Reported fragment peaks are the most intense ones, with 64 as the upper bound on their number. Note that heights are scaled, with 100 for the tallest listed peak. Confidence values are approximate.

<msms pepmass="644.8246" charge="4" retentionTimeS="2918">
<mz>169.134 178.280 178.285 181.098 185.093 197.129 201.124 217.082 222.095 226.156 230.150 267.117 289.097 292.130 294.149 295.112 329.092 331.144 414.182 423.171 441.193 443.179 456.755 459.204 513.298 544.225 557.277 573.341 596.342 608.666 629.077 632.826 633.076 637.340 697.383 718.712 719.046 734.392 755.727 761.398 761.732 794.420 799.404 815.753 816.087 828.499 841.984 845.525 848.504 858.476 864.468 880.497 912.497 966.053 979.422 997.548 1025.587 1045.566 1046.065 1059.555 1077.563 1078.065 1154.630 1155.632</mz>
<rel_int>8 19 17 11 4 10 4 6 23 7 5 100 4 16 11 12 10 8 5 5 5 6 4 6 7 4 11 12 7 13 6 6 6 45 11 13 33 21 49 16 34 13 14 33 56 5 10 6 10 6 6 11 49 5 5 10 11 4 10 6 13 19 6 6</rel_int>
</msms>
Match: MYQC(+57.02)GLPKEMALELFKPFVM(+15.99)K, very strong
Chemical formula: C118H186N26O30S4 | Matched intensity: 64% | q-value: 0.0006
What each peak is: 294.15 (y2), 637.34 (y5), 912.50 (y7), 456.76 (y7^2), 1025.59 (y8), 513.30 (y8^2), 1154.63 (y9), 608.67 (y15^3), 997.55 (y17^2), 1077.56 (y18^2), 718.71 (y18^3), 761.40 (y19^3), 815.75 (y20^3), 295.11 (b2), 423.17 (b3), 230.15 (y2-CH4SO), 573.34 (y5-CH4SO), 848.50 (y7-CH4SO), 1045.57 (y18-CH4SO^2), 267.12 (a2), 226.16 (PK internal), 289.10 (QC(+57.02) internal), 292.13 (YQ internal), 331.14 (C(+57.02)GL internal), 459.20 (QC(+57.02)GL internal), 557.28 (PKEMA internal), 719.05 (y18^3+i), 761.73 (y19^3+i), 816.09 (y20^3+i), 1046.07 (y18-CH4SO^2+i), 1078.07 (y18^2+i), 1155.63 (y9+i)

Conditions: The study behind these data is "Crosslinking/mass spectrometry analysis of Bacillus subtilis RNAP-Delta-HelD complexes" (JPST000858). Proteins were proteolysed with trypsin. Instrument of acquisition: Orbitrap Fusion Lumos.